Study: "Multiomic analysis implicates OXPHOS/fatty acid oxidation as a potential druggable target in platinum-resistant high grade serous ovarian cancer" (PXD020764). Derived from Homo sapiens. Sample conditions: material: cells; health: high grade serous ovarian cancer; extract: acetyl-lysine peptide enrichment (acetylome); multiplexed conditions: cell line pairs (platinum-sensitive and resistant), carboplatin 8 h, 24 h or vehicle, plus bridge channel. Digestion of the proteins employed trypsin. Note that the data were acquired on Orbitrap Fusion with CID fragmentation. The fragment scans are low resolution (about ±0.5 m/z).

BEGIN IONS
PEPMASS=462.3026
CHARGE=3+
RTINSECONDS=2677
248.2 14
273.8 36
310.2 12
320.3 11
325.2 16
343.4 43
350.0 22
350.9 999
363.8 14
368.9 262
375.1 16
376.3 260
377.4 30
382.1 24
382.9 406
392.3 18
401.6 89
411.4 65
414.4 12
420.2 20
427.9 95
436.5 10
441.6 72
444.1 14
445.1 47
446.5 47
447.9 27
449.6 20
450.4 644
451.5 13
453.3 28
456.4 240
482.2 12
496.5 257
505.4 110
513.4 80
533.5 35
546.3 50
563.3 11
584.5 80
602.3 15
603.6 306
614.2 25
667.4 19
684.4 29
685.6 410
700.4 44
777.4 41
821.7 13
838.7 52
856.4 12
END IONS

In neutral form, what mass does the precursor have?
1383.886 Da. Working: subtract the proton mass 1.00728 from the m/z, then multiply by 3.

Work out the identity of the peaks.
376.3: y1, 273.8: y2²⁺, 603.6: y3, 700.4: y4, 350.9: y4²⁺, 401.6: y5²⁺, 513.4: b3, 584.5: b4, 685.6: b5, 343.4: b5²⁺, 505.4: b8²⁺, 427.9: y6-H2O²⁺, 382.9: b6-H2O²⁺, 411.4: b7-H2O²⁺, 496.5: b8-H2O²⁺, 456.4: p-H2O³⁺, 377.4: y1 isotope

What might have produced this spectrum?
[+229.1629]-ALVATPGK[+42.0106]K[+229.1629]
Confidence in the match: near certain

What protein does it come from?
Nucleolin (NCL, P19338), residues 117 to 125.

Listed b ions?
b3, b4, b5 and b8.

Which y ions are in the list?
y1, y2, y3, y4 and y5.

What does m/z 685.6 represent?
Identity of m/z 685.6: b5 - the first 5 residues (ALVAT), charge 1+.